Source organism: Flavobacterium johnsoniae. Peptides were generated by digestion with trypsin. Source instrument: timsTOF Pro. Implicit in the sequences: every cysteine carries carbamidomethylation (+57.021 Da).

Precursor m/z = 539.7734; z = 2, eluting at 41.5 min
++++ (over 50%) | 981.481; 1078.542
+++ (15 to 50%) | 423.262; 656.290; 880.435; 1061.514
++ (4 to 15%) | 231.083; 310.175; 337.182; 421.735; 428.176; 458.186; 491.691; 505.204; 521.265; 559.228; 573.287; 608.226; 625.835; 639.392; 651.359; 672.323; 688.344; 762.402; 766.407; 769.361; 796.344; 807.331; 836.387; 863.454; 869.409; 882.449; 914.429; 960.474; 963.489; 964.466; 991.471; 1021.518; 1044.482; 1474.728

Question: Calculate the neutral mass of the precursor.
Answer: That works out to 1077.532 Da: (m/z − 1.00728) × 2.

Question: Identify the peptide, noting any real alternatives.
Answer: PTNDIDLYK 99%

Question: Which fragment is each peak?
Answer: prec = 1078.542; y8 = 981.481; y7 = 880.435; b6 = 656.290; y3 = 423.262; y2 = 310.175; y5 = 651.359; b7 = 769.361; y6 = 766.407; y8-NH3 = 964.466; int. NDID = 458.186; b4 = 428.176; y8-H2O = 963.489; b8-H2O = 914.429; y4-NH3 = 521.265

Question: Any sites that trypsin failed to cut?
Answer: None.

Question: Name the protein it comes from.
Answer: Starch-binding associating with outer membrane (SAMN05444388_102377, A0A1M5J402), residues 557 to 565; it is shared, with other genes numbering 1.

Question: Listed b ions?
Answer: b4, b6 and b7.